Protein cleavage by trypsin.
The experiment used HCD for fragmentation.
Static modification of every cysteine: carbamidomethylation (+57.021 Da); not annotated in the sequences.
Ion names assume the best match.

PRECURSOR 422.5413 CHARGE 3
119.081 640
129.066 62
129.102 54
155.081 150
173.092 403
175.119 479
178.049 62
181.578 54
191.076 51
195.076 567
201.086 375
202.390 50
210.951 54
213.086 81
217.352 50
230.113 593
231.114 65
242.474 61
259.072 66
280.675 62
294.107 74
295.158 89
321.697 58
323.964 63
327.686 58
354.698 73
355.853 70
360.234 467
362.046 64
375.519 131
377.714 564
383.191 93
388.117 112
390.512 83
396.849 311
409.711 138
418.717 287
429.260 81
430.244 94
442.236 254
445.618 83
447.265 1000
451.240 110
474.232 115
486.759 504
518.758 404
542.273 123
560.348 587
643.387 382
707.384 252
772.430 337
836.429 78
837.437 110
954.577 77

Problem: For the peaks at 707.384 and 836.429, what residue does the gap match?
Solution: The spacing of 129.045 matches glutamate (E), whose residue mass is 129.043.

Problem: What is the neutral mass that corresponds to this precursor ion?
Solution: The m/z less the proton mass (1.00728), all multiplied by 3, is 1264.602 Da.

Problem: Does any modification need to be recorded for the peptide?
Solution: Yes - oxidation on M6.

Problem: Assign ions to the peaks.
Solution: y1 +R at 175.119 | y3 +GK at 360.234 | y4 +S at 447.265 | y5 +L at 560.348 | y5++ at 280.675 | y6 +M[+15.9949] at 707.384 | y7 +E at 836.429 | y7++ at 418.717 | y9++ +AE at 518.758 | b2 +TQ at 230.113 | y4-H2O at 429.260 | y4-NH3 at 430.244 | y6-CH4SO at 643.387 | y7-CH4SO at 772.430 | y7-H2O++ at 409.711 | y8-H2O++ at 474.232 | y9-CH4SO++ at 486.759 | b2-NH3 at 213.086 | internal AE-CO at 173.092 | internal AE at 201.086

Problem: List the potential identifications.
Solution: TQAEEM[+15.9949]LSGKR
Probability correct: 0.99

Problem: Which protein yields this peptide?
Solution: Phosphatidylinositol 3-kinase regulatory subunit beta (PIK3R2, O00459), residues 630 to 640.